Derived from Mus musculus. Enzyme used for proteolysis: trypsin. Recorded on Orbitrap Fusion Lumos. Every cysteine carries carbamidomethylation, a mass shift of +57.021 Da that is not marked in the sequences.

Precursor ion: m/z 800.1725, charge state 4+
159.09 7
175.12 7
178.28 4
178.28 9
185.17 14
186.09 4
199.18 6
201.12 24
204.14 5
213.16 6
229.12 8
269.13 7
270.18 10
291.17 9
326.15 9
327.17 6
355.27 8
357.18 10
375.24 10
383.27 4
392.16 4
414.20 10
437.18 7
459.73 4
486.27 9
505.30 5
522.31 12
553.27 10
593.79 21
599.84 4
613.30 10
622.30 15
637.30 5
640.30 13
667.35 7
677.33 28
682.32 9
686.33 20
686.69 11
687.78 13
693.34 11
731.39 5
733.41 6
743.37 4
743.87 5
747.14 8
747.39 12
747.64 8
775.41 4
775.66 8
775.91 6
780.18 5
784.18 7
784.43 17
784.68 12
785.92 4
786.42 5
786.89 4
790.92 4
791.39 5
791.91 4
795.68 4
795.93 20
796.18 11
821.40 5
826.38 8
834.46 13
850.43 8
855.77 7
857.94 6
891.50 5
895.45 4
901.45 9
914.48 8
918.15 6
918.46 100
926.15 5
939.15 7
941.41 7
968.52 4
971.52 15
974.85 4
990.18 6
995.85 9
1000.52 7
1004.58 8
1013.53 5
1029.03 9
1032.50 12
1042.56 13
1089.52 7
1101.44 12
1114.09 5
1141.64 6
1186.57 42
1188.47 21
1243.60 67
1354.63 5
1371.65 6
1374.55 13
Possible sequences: {"VLGLLHEELHGPGSM(+15.99)GALNTLAHTEVTLSGK": "75%", "VLGLLHEELHGP(+15.99)GSMGALNTLAHTEVTLSGK": "20%"}
Positional isomers that this scan does not fully resolve.
Taxon: Mus musculus
Ion assignments (best match):
ion	m/z
a2	185.17
y2	204.14
b2	213.16
b3	270.18
y3	291.17
a4	355.27
b4	383.27
y9^2	486.27
y5	505.30
b11^2	599.84
y20^3	667.35
y7	733.41
y29^4	747.14
y29^4 M+1	747.39
y29^4 M+2	747.64
y30^4	775.41
y30^4 M+1	775.66
y30^4 M+2	775.91
precursor-CH4SO^4	784.18
precursor-CH4SO^4 M+1	784.43
precursor-CH4SO^4 M+2	784.68
precursor-H2O^4	795.68
precursor-NH3^4	795.93
precursor-NH3^4 M+1	796.18
y8	834.46
y25^3	855.77
b17^2	857.94
b8	891.50
y26^3	901.45
b18^2	914.48
y27^3	939.15
y20-CH4SO^2	968.52
y9	971.52
y29^3	995.85
y20^2	1000.52
b9	1004.58
y21^2	1029.03
y10	1042.56
b22^2	1114.09
b10	1141.64